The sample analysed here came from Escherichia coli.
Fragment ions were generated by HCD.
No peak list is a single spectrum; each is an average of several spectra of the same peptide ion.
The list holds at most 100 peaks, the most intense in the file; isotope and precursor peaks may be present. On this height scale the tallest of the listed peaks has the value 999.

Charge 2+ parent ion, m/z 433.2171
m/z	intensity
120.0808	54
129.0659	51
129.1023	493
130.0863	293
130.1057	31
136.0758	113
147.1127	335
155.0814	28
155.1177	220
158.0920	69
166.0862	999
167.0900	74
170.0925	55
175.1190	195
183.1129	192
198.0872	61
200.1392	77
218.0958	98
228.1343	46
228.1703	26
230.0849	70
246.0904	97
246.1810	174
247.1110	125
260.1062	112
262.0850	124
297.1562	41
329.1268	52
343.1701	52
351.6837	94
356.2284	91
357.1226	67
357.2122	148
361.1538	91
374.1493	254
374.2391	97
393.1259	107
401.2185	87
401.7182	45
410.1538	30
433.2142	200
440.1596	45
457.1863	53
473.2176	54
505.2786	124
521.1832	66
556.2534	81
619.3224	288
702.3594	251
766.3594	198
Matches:
1. VM(ox)NMQVK - 99%
PTMs: oxidation on M2; Formula: C35H64N10O11S2; Calculated monoisotopic mass: 864.4197 Da; Backbone bonds with an ion: 6 of 6
Annotation: y1+ at 147.1127, y2+ at 246.1810, y3+ at 374.2391, y4+ at 505.2786, y5+ at 619.3224, y6+ at 766.3594, b2+ at 247.1110, b3+ at 361.1538, y1-H2O+ at 129.1023, y1-NH3+ at 130.0863, y2-H2O+ at 228.1703, y3-H2O+ at 356.2284, y3-NH3+ at 357.2122, y6-CH4SO+ at 702.3594, b2-CH4SO+ at 183.1129, b3-CH4SO+ at 297.1562, b5-CH4SO+ at 556.2534, parent-CH4SO++ at 401.2185, parent++ at 433.2142, int(NMQ) at 374.1493, int(M(ox)NM) at 393.1259, int(NMQV) at 473.2176, int(M(ox)NMQ) at 521.1832, y1-H2O+ iso1 at 130.1057, parent-CH4SO++ iso1 at 401.7182